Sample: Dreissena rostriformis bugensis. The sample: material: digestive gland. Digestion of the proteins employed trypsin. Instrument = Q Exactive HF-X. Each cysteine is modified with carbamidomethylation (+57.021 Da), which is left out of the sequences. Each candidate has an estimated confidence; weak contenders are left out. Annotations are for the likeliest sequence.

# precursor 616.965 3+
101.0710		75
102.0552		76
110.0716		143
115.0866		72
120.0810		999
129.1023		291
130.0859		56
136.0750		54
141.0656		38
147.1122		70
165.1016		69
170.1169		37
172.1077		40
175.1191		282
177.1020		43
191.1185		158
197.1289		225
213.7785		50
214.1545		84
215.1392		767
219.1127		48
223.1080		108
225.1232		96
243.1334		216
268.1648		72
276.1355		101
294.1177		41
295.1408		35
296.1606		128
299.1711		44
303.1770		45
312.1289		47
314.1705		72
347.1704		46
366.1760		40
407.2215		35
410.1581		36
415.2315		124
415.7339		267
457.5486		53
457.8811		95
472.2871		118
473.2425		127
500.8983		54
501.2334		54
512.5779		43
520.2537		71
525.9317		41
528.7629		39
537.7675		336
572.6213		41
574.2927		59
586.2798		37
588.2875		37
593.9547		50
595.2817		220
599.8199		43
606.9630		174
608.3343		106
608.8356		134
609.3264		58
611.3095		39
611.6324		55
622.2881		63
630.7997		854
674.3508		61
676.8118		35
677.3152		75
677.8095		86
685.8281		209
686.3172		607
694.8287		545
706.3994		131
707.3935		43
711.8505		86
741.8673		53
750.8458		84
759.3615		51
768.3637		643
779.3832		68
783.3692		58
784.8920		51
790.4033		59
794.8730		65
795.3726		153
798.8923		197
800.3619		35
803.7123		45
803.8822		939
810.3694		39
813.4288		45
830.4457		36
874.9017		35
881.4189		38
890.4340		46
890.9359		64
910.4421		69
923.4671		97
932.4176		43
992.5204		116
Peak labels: [(101.0710, "imm(Q)"), (102.0552, "a1"), (120.0810, "imm(F)"), (175.1191, "y1"), (191.1185, "internal-AF-CO"), (215.1392, "a2"), (219.1127, "internal-AF"), (225.1232, "b2-H2O"), (243.1334, "b2"), (276.1355, "internal-FQ"), (296.1606, "b3-H2O"), (314.1705, "b3"), (407.2215, "y6-NH3++"), (415.7339, "y6++"), (473.2425, "y7++"), (512.5779, "y12+++"), (528.7629, "y8-H2O++"), (537.7675, "y8++"), (586.2798, "y9-H2O++"), (595.2817, "y9++"), (622.2881, "y10-NH3++"), (630.7997, "y10++"), (674.3508, "y5"), (685.8281, "y11-H2O++"), (686.3172, "y11-NH3++"), (694.8287, "y11++"), (759.3615, "y12-H2O++"), (768.3637, "y12++"), (794.8730, "y13-H2O++"), (795.3726, "y13-NH3++"), (803.8822, "y13++"), (813.4288, "y6-NH3"), (830.4457, "y6")]
First choice: ELAFQADEDK(+27.99)KNQER [more likely than not]; else ELAFQADEDKK(+27.99)NQER [less likely]
The peaks do not settle the modification site.
Neutral mass: 1847.873 Da